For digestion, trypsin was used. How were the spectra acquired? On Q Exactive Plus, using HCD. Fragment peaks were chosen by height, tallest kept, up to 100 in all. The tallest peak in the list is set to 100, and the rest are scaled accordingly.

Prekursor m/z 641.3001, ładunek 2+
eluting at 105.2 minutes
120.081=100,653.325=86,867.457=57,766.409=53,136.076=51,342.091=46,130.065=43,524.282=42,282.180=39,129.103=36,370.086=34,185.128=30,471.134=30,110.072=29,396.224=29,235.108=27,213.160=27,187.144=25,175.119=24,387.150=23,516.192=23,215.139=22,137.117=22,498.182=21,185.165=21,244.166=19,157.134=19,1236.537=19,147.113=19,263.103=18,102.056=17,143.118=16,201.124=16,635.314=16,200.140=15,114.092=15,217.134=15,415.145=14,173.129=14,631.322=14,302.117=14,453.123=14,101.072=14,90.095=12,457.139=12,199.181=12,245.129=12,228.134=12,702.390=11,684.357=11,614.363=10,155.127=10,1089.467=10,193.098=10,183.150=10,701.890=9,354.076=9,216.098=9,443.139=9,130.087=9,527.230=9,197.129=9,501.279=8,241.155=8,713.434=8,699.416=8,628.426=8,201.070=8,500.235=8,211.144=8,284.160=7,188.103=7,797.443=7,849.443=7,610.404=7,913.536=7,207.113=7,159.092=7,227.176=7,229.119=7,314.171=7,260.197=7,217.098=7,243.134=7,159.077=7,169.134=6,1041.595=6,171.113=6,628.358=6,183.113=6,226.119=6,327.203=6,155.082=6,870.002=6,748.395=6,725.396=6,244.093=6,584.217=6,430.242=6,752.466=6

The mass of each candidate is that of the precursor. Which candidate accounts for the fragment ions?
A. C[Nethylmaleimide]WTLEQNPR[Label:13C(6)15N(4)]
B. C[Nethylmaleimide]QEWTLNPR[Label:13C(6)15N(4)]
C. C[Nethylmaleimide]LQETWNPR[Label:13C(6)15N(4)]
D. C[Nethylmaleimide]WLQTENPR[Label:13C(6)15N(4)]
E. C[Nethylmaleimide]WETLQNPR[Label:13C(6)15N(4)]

A - C[Nethylmaleimide]WTLEQNPR[Label:13C(6)15N(4)].

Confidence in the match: very strong, 99%
Fragment ions:
  653.325 y5
  867.457 y7
  766.409 y6
  524.282 y4
  282.180 y2
  185.128 y1
  396.224 y3
  387.150 a2
  516.192 b3
  498.182 b3-H2O
  102.056 Imm-E
  635.314 y5-H2O
  415.145 b2
  101.072 Imm-Q
  201.070 a1
  849.443 y7-H2O
  159.092 Imm-W
  748.395 y6-H2O